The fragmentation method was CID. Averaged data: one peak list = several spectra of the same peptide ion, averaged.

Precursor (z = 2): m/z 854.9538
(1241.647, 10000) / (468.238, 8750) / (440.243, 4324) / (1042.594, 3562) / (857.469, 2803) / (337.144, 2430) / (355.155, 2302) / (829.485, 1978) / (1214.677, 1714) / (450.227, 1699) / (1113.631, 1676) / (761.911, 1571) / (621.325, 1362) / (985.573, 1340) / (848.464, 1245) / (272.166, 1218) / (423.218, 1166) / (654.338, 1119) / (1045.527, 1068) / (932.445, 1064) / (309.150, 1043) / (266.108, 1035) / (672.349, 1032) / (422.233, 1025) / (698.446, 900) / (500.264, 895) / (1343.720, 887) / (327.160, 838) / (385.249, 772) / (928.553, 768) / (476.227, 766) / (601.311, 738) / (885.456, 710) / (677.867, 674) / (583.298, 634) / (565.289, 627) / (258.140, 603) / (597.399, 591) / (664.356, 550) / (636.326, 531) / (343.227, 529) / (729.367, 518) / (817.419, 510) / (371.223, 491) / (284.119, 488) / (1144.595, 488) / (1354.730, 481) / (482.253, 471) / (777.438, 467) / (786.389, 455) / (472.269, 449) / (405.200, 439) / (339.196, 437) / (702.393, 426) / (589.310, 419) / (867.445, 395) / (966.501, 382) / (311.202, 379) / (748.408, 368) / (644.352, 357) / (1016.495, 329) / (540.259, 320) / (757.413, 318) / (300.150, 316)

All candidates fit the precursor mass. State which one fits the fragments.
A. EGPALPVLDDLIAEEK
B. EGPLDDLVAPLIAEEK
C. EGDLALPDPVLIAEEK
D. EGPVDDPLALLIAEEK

Answer: A

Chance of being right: 0.99
Interpreted peaks: 258.140 y2-H2O+, 266.108 b3-H2O+, 284.119 b3+, 327.160 a4+, 337.144 b4-H2O+, 339.196 int. GPAL, 355.155 b4+, 440.243 a5+, 450.227 b5-H2O+, 468.238 b5+, 476.227 y4+, 540.259 int. PVLDD, 565.289 b6+, 589.310 y5+, 621.325 y11++, 664.356 b7+, 677.867 y12++, 702.393 y6+, 761.911 y14++, 777.438 b8+, 817.419 y7+, 932.445 y8+, 1045.527 y9+, 1144.595 y10+, 1241.647 y11+, 1354.730 y12+